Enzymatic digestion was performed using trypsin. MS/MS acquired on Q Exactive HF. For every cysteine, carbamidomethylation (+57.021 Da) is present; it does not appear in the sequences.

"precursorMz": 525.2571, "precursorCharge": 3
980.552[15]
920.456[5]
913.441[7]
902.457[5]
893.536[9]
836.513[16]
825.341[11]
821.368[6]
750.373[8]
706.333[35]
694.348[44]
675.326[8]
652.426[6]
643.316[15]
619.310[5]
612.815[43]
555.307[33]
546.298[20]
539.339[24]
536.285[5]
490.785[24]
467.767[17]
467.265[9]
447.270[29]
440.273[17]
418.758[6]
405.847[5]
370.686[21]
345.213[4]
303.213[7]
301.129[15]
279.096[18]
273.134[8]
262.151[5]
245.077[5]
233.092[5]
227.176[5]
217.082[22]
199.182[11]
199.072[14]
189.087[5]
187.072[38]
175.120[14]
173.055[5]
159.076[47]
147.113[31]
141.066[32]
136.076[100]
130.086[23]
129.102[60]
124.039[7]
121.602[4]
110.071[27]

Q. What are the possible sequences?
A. GEYDESGPSIVHRK (confidence 0.99)

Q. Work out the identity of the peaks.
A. 147.113 y1, 303.213 y2, 440.273 y3, 539.339 y4, 652.426 y5, 836.513 y7, 418.758 y7^2, 893.536 y8, 447.270 y8^2, 980.552 y9, 490.785 y9^2, 555.307 y10^2, 612.815 y11^2, 694.348 y12^2, 187.072 b2, 129.102 y1-18, 130.086 y1-17, 546.298 y10-18^2, 159.076 a2, 189.087 internal ES-28, 199.072 internal ES-18, 217.082 internal ES, 245.077 internal DE, 279.096 internal YD, 110.071 immonium H, 136.076 immonium Y

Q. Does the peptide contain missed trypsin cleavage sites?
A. Total missed: 1 (after R13).

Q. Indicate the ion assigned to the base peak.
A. m/z 136.076 is labelled immonium Y, which refers to the immonium ion of tyrosine.